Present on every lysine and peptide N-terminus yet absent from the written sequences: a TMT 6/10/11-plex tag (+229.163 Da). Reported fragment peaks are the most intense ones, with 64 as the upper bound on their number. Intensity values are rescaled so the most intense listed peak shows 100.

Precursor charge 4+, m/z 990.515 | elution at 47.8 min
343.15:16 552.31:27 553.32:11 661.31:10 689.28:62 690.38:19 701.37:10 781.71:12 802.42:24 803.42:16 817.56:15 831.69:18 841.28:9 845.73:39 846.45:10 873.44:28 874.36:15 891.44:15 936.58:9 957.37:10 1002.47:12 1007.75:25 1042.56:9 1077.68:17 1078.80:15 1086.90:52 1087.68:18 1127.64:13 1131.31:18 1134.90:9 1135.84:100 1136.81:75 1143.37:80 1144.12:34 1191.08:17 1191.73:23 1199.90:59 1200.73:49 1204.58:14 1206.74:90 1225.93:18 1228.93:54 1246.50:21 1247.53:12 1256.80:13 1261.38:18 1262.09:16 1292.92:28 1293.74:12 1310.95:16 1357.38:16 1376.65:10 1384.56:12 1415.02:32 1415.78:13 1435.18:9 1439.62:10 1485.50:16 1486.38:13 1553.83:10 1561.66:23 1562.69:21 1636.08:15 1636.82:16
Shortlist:
1. IPNFW(+3.99)VTTFVNHPQVSALLGEEDEEALHYLTR: 85%
2. something else: 15%
Elemental formula: C178[13C]4H273N44[15N]O54 | Cleavages seen: 22 of 31 | Protein's organism: Homo sapiens | Residues the ladder does not order: P2-F4, P13-V15, S16-L18, G20-E21, Y29-L30, T31-R32
Labelled peaks:
343.15: b1
552.31: y4
553.32: y4 isotope
689.28: y5
690.38: y5 isotope
701.37: b4
802.42: y6
803.42: y6 isotope
841.28: y22+++
845.73: b12++
873.44: y7
874.36: y7 isotope
891.44: b5
1002.47: y8
1007.75: b15++
1077.68: b17-H2O++
1135.84: y20++ or y29+++
1143.37: b18++
1199.90: b19++
1204.58: y21++
1228.93: b30+++
1246.50: y10
1247.53: y10 isotope
1261.38: y22++
1292.92: b21++
1310.95: y23++
1357.38: b22++
1384.56: y24++
1415.02: b23++
1435.18: y25++
1485.50: y26++
1561.66: y13
1562.69: y13 isotope
1636.08: b27++

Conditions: The sample is from Homo sapiens. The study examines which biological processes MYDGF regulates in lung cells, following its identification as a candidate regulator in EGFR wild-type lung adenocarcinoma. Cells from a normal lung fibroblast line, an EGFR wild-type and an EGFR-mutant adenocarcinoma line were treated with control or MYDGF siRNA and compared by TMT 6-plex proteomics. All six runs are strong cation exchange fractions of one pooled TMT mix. The protein sample was treated with trypsin for digestion. Mass spectrometer: Orbitrap Fusion Lumos. Fragmentation method: CID. Fragments were measured at unit resolution, so match them within 0.5 m/z.